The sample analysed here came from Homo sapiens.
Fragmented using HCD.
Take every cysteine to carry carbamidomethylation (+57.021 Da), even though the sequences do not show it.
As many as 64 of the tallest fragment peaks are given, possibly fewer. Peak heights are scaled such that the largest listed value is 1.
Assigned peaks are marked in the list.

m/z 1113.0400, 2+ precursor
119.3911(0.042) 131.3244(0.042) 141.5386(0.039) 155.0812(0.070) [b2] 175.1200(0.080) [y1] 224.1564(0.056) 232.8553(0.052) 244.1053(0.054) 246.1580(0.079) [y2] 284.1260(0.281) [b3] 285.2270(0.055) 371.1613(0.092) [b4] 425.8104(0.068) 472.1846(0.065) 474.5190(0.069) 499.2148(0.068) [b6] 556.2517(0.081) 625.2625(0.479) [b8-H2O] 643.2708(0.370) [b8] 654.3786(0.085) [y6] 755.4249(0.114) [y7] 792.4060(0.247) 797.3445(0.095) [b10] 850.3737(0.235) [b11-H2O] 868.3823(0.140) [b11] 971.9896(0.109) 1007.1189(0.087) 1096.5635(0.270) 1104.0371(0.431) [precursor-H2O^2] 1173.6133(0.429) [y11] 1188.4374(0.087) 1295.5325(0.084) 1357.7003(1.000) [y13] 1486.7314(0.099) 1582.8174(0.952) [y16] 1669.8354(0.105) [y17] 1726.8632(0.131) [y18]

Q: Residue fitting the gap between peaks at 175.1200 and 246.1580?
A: The gap comes to 71.0380. The residue that fits is alanine (A), residue mass 71.0371.

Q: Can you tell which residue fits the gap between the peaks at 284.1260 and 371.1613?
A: The gap is 87.0353, which matches serine (S), residue mass 87.0320.

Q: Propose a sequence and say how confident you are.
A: PGESGAGSPGAPSPSSFTTGHLAR
ID confidence: 0.99
Alternatives: none